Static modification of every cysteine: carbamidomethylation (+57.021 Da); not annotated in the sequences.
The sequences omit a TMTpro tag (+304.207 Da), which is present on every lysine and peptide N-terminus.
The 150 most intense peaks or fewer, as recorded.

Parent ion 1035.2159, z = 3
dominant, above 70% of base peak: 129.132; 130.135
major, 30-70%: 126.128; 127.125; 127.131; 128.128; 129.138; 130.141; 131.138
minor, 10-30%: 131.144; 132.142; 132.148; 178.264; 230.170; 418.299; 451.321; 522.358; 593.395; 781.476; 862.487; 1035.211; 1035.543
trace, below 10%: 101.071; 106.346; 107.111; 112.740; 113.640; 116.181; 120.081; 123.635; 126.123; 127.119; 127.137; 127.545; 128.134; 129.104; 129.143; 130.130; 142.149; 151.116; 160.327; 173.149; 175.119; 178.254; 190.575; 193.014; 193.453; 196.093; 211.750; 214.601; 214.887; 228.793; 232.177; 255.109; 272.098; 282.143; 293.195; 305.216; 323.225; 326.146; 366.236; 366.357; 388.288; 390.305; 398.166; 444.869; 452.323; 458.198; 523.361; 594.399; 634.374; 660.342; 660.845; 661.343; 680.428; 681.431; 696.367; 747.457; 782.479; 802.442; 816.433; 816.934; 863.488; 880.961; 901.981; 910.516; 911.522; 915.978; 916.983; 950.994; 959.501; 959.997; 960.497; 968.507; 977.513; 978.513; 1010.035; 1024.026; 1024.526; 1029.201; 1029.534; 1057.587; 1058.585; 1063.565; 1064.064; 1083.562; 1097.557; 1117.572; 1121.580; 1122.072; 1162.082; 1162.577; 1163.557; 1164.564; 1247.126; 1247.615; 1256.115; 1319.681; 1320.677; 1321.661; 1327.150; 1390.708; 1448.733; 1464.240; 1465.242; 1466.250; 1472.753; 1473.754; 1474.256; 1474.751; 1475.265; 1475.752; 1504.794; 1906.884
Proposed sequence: LSELDDRADALQAGASQ[Deamidated]FETSAAK (strong)
Elemental formula: C120[13C]14H217N31[15N]4O48
Error: +9.4 ppm
Explained intensity: 84%
Measured neutral mass: 3102.626 Da
Peak labels: 101.07 Q immonium; 120.08 F immonium; 126.12 tag reporter; 126.13 tag reporter; 127.12 tag reporter; 127.13 tag reporter; 127.13 tag reporter; 127.14 tag reporter; 128.13 tag reporter; 128.13 tag reporter; 129.13 tag reporter; 129.14 tag reporter; 129.14 tag reporter; 130.13 tag reporter; 130.14 tag reporter; 130.14 tag reporter; 131.14 tag reporter; 131.14 tag reporter; 132.14 tag reporter; 132.15 tag reporter; 305.22 intact tag; 390.31 a1; 418.30 b1; 451.32 y1; 452.32 y1 13C; 458.20 internal DDRA; 522.36 y2; 523.36 y2 13C; 593.40 y3; 594.40 y3 13C; 634.37 b3; 660.34 b9++; 660.85 b9++ 13C; 661.34 b9++ 13C2; 680.43 y4; 681.43 y4 13C; 747.46 b4; 781.48 y5; 782.48 y5 13C; 816.43 b12++; 816.93 b12++ 13C; 862.49 b5; 863.49 b5 13C; 910.52 y6; 911.52 y6 13C; 915.98 b15++; 950.99 b16-NH3++; 959.50 b16++; 960.00 b16++ 13C; 960.50 b16++ 13C2; 977.51 b6; 978.51 b6 13C; 1024.03 b17++; 1024.53 b17++ 13C; 1029.20 p-H2O+++; 1029.53 p-H2O+++ 13C; 1035.21 p+++; 1035.54 p+++ 13C; 1057.59 y7; 1064.06 y18++; 1097.56 b18++; 1121.58 y19++; 1122.07 y19++ 13C; 1162.08 b19++; 1162.58 b19++ 13C; 1256.12 b21++; 1319.68 b9; 1320.68 b9 13C; 1327.15 b23++; 1390.71 b10; 1472.75 y12; 1473.75 y12 13C; 1474.75 y12 13C2; 1475.75 y12 13C3

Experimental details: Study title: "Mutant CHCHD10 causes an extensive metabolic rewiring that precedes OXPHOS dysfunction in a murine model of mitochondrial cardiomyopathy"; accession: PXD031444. Sample organism: Mus musculus. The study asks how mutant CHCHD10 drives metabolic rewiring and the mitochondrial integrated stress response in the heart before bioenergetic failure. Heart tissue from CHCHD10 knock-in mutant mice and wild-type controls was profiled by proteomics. The sample: material: heart. Proteins were subjected to digestion with trypsin. Acquisition details: instrument Orbitrap Fusion Lumos, fragmentation HCD.